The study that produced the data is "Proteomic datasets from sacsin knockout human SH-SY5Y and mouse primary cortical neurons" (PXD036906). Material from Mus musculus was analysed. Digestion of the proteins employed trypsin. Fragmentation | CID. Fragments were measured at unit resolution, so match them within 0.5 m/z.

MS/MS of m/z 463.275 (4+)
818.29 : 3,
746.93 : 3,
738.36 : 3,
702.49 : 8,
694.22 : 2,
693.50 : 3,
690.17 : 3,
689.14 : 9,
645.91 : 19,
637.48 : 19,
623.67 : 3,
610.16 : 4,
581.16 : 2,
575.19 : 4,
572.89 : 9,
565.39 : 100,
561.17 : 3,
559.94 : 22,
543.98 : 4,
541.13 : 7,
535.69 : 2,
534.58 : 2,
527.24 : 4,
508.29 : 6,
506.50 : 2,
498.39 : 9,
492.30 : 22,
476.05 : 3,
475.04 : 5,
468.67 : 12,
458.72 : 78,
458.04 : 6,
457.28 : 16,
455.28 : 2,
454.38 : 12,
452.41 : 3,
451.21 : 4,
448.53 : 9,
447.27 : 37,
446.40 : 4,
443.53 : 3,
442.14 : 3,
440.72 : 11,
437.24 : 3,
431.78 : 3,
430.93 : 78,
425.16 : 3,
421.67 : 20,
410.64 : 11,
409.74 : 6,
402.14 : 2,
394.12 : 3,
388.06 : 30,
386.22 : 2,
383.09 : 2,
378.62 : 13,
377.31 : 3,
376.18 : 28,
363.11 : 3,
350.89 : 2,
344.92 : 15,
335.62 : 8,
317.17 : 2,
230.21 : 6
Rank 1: (+229.16)-RK(+229.16)C(+57.02)EEELAK(+229.16) - 95%
Modifications: a TMT 6/10/11-plex tag on the N-terminus, a TMT 6/10/11-plex tag on K2, carbamidomethylation on C3 and a TMT 6/10/11-plex tag on K9
Monoisotopic mass: 1849.0700 Da
Bonds covered: 6 of 8
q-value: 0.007
From protein: Kinesin-1 heavy chain (Kif5b, Q61768)
Location: 419-427
Stretches of unproven order: K2-E4
Fragment annotation:
376.18: y1 +K(+229.16)
447.27: y2 +A
689.14: y4 +EL
818.29: y5 +E
386.22: b1 +(+229.16)-R
388.06: b5+++
645.91: b6++ +E
430.93: b6+++
468.67: b7+++ +L
492.30: b8+++ +A
344.92: y4++ or b4+++
458.72: p-H2O++++
377.31: y1 M+1
690.17: y4 M+1